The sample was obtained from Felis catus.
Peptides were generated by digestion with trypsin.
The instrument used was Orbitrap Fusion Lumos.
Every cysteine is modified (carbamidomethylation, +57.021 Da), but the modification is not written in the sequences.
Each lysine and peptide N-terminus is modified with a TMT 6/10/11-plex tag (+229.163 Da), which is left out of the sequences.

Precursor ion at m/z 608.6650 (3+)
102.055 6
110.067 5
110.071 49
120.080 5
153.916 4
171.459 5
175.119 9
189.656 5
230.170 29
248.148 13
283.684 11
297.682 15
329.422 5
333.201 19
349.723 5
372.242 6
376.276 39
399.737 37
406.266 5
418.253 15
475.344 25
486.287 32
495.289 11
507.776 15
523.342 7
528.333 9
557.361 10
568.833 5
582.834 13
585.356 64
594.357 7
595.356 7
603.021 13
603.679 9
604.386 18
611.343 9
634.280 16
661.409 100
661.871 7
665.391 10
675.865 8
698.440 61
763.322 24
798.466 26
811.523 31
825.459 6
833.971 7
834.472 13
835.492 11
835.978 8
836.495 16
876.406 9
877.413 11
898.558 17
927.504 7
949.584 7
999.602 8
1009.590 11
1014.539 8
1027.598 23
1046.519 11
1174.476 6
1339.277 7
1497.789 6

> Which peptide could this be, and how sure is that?
HQVALGLIESEQDR
Confidence: almost certain

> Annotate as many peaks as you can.
102.055 (imm. E) | 110.071 (imm. H) | 175.119 (y1) | 230.170 (cleaved tag) | 248.148 (b2 2+) | 297.682 (b3 2+) | 333.201 (b4 2+) | 418.253 (b6 2+) | 495.289 (b2) | 594.357 (b3) | 634.280 (y5) | 665.391 (b4) | 763.322 (y6) | 835.492 (b6) | 876.406 (y7) | 1046.519 (y9)

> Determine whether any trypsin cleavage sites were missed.
None were missed.

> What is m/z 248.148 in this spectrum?
mz=248.148; ion=b2 2+; description=the first 2 residues (HQ), charge 2+

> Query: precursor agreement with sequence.
m/z calculated: 608.6653. Resulting error: -0.5 ppm.

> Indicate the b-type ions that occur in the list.
b2, b3, b4 and b6.